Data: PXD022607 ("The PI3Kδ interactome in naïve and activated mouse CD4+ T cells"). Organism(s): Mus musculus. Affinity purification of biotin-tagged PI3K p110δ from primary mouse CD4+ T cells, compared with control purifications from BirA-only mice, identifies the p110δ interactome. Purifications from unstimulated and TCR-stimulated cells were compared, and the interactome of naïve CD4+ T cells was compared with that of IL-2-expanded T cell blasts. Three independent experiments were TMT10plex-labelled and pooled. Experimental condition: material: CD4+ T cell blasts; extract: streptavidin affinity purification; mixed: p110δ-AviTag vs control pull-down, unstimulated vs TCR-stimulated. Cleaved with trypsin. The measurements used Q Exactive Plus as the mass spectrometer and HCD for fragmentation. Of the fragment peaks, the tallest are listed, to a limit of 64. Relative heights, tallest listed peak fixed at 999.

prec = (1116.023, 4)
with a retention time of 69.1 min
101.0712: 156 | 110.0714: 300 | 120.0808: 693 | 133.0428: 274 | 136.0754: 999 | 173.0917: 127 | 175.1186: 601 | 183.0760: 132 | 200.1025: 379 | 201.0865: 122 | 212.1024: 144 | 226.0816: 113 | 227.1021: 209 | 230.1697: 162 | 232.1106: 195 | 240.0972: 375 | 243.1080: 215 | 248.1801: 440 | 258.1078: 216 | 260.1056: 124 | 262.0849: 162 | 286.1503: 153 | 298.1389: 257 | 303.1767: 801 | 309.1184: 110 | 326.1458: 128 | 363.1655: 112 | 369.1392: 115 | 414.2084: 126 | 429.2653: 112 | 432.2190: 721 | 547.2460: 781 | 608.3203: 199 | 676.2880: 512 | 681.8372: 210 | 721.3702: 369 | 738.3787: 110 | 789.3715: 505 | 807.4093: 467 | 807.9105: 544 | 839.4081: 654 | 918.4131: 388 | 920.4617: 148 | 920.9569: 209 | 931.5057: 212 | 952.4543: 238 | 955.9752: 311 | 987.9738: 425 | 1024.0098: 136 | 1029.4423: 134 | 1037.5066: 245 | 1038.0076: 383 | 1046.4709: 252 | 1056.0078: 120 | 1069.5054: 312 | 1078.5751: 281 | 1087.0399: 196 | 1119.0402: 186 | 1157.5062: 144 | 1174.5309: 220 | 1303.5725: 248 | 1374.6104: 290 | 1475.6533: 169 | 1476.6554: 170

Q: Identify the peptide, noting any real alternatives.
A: [TMT6plex]-AQYEPLFHM[Oxidation]LSDPEAYVFTC[Carbamidomethyl]VNQTAEQQELEDEQR - 90%

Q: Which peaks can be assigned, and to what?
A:
| m/z | ion |
|---|---|
| 175.1186 | y1 |
| 303.1767 | y2 |
| 432.2190 | y3 |
| 547.2460 | y4 |
| 676.2880 | y5 |
| 789.3715 | y6 |
| 918.4131 | y7 |
| 1046.4709 | y8 |
| 1174.5309 | y9 |
| 1303.5725 | y10 |
| 1374.6104 | y11 |
| 1475.6533 | y12 |
| 429.2653 | b2 |
| 721.3702 | b4 |
| 931.5057 | b6 |
| 1078.5751 | b7 |
| 608.3203 | b8 2+ |
| 681.8372 | b9 2+ |
| 738.3787 | b10 2+ |
| 839.4081 | b12 2+ |
| 952.4543 | b14 2+ |
| 987.9738 | b15 2+ |
| 1069.5054 | b16 2+ |
| 1119.0402 | b17 2+ |
| 286.1503 | y2-NH3 |
| 414.2084 | y3-H2O |
| 1029.4423 | y8-NH3 |
| 1157.5062 | y9-NH3 |
| 173.0917 | int. TA |
| 183.0760 | int. EA-H2O |
| 201.0865 | int. EA |
| 227.1021 | int. EP |
| 232.1106 | int. C[Carbamidomethyl]V-CO |
| 240.0972 | int. EQ-H2O |
| 243.1080 | int. NQ |
| 258.1078 | int. EQ |
| 260.1056 | int. C[Carbamidomethyl]V |
| 262.0849 | int. TC[Carbamidomethyl] |
| 298.1389 | int. PEA |
| 101.0712 | Q immonium |
| 110.0714 | H immonium |
| 120.0808 | F immonium |
| 133.0428 | C(cam) immonium |
| 136.0754 | Y immonium |
| 230.1697 | tag ion |
| 1476.6554 | y12 iso1 |

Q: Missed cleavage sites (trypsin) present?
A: No, none.

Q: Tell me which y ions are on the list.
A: y1, y2, y3, y4, y5, y6, y7, y8, y9, y10, y11 and y12.